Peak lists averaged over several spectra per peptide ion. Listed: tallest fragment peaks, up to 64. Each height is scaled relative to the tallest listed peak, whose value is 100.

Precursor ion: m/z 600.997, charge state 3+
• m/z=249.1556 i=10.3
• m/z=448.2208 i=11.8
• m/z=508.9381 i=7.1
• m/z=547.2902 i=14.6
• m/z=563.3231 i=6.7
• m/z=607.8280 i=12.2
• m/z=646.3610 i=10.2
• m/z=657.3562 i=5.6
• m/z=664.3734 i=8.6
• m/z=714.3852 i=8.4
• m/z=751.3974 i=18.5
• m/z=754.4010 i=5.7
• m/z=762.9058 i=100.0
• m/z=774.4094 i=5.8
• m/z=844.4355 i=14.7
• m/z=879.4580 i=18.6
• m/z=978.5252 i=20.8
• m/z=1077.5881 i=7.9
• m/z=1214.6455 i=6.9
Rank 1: IYPNVHVVQSTFQIR
Reliability: 99%
Intensity explained: 98%
Bond coverage: 11 of 14
Residues the ladder does not order: F12-R15
Fragment ions: y4 at 563.3231, y5 at 664.3734, y6 at 751.3974, y7 at 879.4580, y8 at 978.5252, y9 at 1077.5881, y10 at 1214.6455, y10(2+) at 607.8280, y11(2+) at 657.3562, y12(2+) at 714.3852, y13(2+) at 762.9058, y13(3+) at 508.9381, y14(2+) at 844.4355, y5-18 at 646.3610, y13-17(2+) at 754.4010, a2 at 249.1556, int. PNVH at 448.2208, int. PNVHV at 547.2902

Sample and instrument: Source species: Zea mays. Fragmentation: CID.